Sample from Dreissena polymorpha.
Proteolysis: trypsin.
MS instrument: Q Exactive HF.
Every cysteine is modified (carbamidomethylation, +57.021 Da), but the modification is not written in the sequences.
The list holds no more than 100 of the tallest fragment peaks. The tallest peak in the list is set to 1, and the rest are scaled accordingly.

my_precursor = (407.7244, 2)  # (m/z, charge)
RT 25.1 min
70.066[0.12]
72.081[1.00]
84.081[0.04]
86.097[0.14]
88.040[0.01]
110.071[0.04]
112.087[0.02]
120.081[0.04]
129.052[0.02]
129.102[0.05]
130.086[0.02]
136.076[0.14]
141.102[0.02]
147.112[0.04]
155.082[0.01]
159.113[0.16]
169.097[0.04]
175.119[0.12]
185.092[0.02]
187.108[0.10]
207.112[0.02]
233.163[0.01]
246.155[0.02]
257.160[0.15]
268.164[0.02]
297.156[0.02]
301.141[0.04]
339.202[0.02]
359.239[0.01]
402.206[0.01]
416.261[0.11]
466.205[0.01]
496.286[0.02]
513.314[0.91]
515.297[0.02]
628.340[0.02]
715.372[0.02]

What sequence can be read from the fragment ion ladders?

The neutral mass of the precursor (m/z 407.7244, 2+) is 813.434 Da.

From a start of water plus a proton (19.018), the y ions read from the C-terminal end:
y1 175.119: +156.101 = R
y2 246.155: +71.036 = A
y3 359.239: +113.084 = L/I
y4 416.261: +57.022 = G
y5 513.314: +97.053 = P
y6 628.340: +115.026 = D
y7 715.372: +87.032 = S
MH+ exceeds the last y ion by 99.07, corresponding to V

Matched peptide: VSDPGLAR. Calculated mass: 813.434 Da. These steps cannot tell L from I.

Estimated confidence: very high
Peak identities: 70.066 is imm(P) | 72.081 is imm(V) | 86.097 is imm(L/I) | 88.040 is imm(D) | 112.087 is imm(R-17) | 155.082 is int PG | 159.113 is a2 | 169.097 is b2-18 | 175.119 is y1 | 187.108 is b2 | 246.155 is y2 | 257.160 is y5^2 | 268.164 is int PGL | 339.202 is int PGLA | 359.239 is y3 | 416.261 is y4 | 496.286 is y5-17 | 513.314 is y5 | 628.340 is y6 | 715.372 is y7